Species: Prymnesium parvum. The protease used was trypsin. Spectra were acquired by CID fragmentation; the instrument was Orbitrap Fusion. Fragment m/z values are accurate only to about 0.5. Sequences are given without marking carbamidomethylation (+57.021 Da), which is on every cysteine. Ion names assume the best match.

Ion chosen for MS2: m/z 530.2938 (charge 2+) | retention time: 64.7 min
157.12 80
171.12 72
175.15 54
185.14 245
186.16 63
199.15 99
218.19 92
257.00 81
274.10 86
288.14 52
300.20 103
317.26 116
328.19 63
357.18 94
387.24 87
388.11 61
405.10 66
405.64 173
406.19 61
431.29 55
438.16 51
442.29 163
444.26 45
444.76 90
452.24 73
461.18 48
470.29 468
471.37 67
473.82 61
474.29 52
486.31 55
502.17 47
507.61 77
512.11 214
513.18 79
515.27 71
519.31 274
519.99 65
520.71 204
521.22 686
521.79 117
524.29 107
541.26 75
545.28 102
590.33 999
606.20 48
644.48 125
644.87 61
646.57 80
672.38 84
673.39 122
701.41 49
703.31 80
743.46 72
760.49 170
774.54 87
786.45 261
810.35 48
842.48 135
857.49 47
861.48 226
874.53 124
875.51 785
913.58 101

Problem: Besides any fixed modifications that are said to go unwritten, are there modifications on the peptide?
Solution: No, none.

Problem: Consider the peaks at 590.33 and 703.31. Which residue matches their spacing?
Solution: Difference 112.98, in line with leucine or isoleucine (L/I) (residue mass 113.08).

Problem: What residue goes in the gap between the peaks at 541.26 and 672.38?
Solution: The peaks are 131.12 apart, matching methionine (M) with residue mass 131.04.

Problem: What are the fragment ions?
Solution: y2 218.19; y3 317.26; y5 519.31; y6 590.33; y7 703.31; y8 760.49; y9 875.51; y10(2+) 473.82; b2 185.14; b3 300.20; b4 357.18; b5 470.29; b6 541.26; b7 672.38; b9 842.48; b10 913.58; y9-18 857.49; b5-18 452.24; a2 157.12; a5 442.29; p-18(2+) 521.22; b5 13C 471.37

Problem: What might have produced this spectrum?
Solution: {"LADGIAMAVAK": 0.99}

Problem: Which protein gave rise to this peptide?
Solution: (d)CMP kinase (AB1Y20_000553, A0AB34K5P1), residues 171 to 181.

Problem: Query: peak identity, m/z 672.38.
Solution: m/z 672.38, ion b7, the first 7 residues (LADGIAM), charge 1+.